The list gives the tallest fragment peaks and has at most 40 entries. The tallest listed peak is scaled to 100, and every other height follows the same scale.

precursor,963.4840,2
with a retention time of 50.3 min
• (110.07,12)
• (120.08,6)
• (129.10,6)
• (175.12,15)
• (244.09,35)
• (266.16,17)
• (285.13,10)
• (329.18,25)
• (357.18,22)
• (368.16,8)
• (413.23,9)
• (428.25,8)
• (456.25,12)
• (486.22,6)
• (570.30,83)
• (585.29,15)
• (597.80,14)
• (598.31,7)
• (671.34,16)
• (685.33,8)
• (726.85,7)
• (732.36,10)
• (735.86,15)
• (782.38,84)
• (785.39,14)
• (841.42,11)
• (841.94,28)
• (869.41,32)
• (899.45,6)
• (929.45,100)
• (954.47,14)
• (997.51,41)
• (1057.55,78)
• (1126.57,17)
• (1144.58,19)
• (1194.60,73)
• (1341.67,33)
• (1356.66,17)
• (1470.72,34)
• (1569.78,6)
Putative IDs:
* AGDLVEFHKFPN(+0.98)FTFR | confident
Molecular formula: C92H128N22O24; Explained intensity: 97%; Cleavages seen: 12 of 15; Protein match: Ectonucleotide pyrophosphatase/phosphodiesterase family member 7 (ENPP7, Q6UWV6); Residues: 256-271; Taxon: Homo sapiens
Ion assignments: 175.12 (y1+), 570.30 (y4+), 685.33 (y5+), 782.38 (y6+), 929.45 (y7+), 1057.55 (y8+), 1194.60 (y9+), 597.80 (y9++), 1341.67 (y10+), 671.34 (y10++), 1470.72 (y11+), 735.86 (y11++), 1569.78 (y12+), 785.39 (y12++), 841.94 (y13++), 899.45 (y14++), 244.09 (b3+), 357.18 (b4+), 456.25 (b5+), 585.29 (b6+), 732.36 (b7+), 869.41 (b8+), 997.51 (b9+), 1144.58 (b10+), 1356.66 (b12+), 726.85 (y11-H2O++), 1126.57 (b10-H2O+), 329.18 (a4+), 428.25 (a5+), 841.42 (a8+), 954.47 (p-H2O++), 266.16 (int. HK), 285.13 (int. FH), 413.23 (int. FHK), 110.07 (immonium H), 120.08 (immonium F)

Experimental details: Source species: Homo sapiens. Proteins were subjected to digestion with trypsin. Precursors were fragmented using HCD.